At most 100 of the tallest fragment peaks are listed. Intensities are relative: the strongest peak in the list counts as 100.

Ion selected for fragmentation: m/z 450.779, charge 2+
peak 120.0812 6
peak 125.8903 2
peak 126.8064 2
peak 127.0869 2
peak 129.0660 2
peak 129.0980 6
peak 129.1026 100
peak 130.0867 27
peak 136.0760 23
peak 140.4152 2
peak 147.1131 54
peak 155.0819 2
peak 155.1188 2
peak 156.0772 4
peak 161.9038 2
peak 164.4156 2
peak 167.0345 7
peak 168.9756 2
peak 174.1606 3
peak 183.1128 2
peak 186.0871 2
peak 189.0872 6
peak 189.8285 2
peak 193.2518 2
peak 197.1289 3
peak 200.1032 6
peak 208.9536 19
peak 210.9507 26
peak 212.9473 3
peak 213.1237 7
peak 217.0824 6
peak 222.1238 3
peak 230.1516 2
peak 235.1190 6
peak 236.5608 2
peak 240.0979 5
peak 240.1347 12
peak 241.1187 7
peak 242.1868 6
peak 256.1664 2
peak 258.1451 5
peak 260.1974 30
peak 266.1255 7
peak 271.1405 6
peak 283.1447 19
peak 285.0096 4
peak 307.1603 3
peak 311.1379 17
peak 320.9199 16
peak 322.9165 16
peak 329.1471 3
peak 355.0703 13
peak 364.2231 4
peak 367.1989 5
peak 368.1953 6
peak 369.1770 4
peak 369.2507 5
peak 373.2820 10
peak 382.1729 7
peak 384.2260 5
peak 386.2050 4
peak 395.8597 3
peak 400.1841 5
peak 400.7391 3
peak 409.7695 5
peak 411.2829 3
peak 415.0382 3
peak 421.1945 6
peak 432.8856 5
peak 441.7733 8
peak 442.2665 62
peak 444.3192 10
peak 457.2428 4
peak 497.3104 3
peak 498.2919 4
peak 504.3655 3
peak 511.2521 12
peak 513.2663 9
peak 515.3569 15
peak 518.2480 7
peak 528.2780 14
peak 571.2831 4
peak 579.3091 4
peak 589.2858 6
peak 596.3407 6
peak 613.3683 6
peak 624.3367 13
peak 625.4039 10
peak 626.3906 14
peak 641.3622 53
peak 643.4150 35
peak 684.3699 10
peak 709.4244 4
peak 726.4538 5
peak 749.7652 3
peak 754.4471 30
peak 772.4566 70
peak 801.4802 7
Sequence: KEQAALLK, 0.99
PTMs: none
Chemical formula: C40H73N11O12
Theoretical neutral mass: 899.5440 Da
Explained intensity: 65%
Cleavages seen: 7 of 7
Observed mass: 899.543 Da
Fragment ions:
y1-H2O: 129.1026
y1-NH3: 130.0867
y1: 147.1131
internal-QA: 200.1032
a2: 230.1516
b2-H2O: 240.1347
b2-NH3: 241.1187
y2-H2O: 242.1868
internal-AAL: 256.1664
b2: 258.1451
y2: 260.1974
internal-QAA: 271.1405
internal-EQA-H2O: 311.1379
internal-EQA: 329.1471
b3-H2O: 368.1953
b3-NH3: 369.1770
internal-AALL: 369.2507
y3: 373.2820
internal-QAAL: 384.2260
b3: 386.2050
internal-EQAA: 400.1841
p-H2O 2+: 441.7733
p-NH3 2+: 442.2665
y4: 444.3192
b4: 457.2428
b5-NH3: 511.2521
y5: 515.3569
b5: 528.2780
a6: 613.3683
b6-NH3: 624.3367
y6-NH3: 626.3906
b6: 641.3622
y6: 643.4150
a7: 726.4538
b7: 754.4471
y7: 772.4566

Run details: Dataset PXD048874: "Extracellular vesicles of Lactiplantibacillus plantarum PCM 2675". Sample details: organism: Lactiplantibacillus plantarum; strain: PCM 2675; material: extracellular vesicles; medium: MRS agar. Proteolytic enzyme: trypsin. The data come from Q Exactive HF.